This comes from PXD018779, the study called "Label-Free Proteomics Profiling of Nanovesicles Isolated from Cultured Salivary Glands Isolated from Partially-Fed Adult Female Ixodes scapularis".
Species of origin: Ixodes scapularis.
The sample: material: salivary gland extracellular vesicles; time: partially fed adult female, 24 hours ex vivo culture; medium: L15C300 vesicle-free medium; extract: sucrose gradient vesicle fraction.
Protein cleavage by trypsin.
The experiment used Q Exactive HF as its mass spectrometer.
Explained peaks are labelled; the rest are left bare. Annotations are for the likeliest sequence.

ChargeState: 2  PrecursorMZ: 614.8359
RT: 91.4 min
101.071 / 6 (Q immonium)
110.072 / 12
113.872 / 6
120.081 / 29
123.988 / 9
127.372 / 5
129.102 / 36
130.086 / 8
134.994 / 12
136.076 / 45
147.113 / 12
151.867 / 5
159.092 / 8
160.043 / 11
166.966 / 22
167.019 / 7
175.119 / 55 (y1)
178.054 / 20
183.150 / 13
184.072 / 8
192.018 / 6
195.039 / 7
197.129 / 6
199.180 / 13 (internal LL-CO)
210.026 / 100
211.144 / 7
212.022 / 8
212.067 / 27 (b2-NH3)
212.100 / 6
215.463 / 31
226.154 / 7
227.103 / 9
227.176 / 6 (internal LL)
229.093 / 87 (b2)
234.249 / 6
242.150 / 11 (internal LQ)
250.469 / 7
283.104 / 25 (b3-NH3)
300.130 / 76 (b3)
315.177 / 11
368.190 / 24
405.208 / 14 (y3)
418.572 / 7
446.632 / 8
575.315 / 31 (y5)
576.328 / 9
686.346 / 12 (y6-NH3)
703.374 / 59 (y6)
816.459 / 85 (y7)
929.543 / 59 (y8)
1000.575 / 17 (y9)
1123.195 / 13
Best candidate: NNALLQAVTER
Conf.: 99%
PTMs: none; Formula: C51H89N17O18; Calculated monoisotopic mass: 1227.6571 Da; Precursor mass error: +0.1 ppm; Matched intensity: 52%; Backbone bonds with an ion: 7 of 10; Observed mass: 1227.657 Da